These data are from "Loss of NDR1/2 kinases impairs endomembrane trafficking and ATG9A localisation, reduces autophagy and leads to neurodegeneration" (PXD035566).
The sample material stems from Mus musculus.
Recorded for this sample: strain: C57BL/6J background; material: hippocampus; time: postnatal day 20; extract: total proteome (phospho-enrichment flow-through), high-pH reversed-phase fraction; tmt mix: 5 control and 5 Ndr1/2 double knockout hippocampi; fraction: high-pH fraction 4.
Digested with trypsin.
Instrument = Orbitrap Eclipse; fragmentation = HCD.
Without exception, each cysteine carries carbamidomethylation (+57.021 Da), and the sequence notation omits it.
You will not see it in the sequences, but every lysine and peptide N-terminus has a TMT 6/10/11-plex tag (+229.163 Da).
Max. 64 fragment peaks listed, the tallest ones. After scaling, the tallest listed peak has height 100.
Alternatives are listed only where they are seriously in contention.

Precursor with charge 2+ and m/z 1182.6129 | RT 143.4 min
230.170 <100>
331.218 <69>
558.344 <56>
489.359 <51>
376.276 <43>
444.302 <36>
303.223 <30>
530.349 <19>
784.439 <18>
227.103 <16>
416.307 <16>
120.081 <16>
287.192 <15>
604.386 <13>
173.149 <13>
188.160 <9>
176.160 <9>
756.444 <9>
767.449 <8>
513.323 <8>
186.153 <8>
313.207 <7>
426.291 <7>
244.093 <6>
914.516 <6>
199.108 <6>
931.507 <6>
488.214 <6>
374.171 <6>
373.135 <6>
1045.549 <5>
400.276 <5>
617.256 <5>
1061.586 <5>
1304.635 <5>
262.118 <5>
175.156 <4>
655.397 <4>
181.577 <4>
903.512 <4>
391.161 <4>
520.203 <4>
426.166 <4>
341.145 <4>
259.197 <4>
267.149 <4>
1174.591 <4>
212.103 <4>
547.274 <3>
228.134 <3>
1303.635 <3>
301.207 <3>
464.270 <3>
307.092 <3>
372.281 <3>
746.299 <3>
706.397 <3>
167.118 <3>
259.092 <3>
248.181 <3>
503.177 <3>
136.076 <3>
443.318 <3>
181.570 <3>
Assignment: TLNPEFNEEFFYDIK
How sure: 99%
Alternative assignments: none close
Mods: only the fixed ones
Theoretical neutral mass: 2363.2091 Da
Precursor error: +0.9 ppm
Bonds covered: 14 of 14
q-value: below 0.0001
Protein: Rabphilin-3A (Rph3a, P47708)
Residues: 599-613
Taxon: Mus musculus
Order not fixed by the main ion series: none
Fragment matches: 120.081 -> F immonium, 136.076 -> Y immonium, 199.108 -> int. PE-CO, 212.103 -> int. NP, 227.103 -> int. PE, 228.134 -> int. LN, 230.170 -> tag ion, 244.093 -> int. NE, 259.092 -> int. EE, 262.118 -> int. FN, 303.223 -> a1, 331.218 -> b1, 341.145 -> int. NPE, 373.135 -> int. NEE, 374.171 -> int. PEF, 376.276 -> y1, 391.161 -> int. EFN, 416.307 -> a2, 426.166 -> int. FYD, 426.291 -> b2-H2O, 444.302 -> b2, 488.214 -> int. NPEF, 489.359 -> y2, 520.203 -> int. EFNE, 530.349 -> a3, 558.344 -> b3, 604.386 -> y3, 617.256 -> int. PEFNE, 655.397 -> b4, 746.299 -> int. PEFNEE, 756.444 -> a5, 767.449 -> y4, 784.439 -> b5, 903.512 -> a6, 914.516 -> y5, 931.507 -> b6, 1045.549 -> b7, 1061.586 -> y6, 1174.591 -> b8, 1303.635 -> b9, 1304.635 -> b9 M+1